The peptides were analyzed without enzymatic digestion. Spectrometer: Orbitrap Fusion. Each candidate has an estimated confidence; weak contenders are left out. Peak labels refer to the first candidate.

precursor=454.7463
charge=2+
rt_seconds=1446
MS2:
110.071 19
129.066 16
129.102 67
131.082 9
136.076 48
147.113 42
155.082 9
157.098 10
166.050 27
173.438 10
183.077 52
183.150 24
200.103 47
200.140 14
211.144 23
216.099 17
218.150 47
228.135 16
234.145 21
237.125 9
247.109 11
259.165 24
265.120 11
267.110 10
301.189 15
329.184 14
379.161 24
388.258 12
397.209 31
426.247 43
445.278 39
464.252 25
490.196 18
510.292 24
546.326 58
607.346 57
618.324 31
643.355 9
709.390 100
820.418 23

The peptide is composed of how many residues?
Residues: 9.

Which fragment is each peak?
y7 at 709.39, y1-H2O at 129.10, y6 at 546.33, b2-NH3 at 183.08, imm Y at 136.08, y2 at 218.15, b2 at 200.10, y1 at 147.11, y5 at 445.28, YTGG internal at 379.16, y8-NH3 at 820.42, TGG internal at 216.10, GGI internal at 228.14, y2-H2O at 200.14, TGGI internal at 329.18, y4 at 388.26, YT-H2O internal at 247.11, YT internal at 265.12, YT-CO internal at 237.13

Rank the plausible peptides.
AQYTGGIAK (99%)

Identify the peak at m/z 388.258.
The ion y4 gives the peak at m/z 388.258; it corresponds to the last 4 residues (GIAK), charge 1+.

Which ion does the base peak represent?
m/z 709.390 is due to y7, that is, the last 7 residues (YTGGIAK), charge 1+.

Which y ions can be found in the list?
y1, y2, y4, y5, y6 and y7.

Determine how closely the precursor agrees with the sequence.
The calculated m/z comes out at 454.7454, for an error of +1.9 ppm.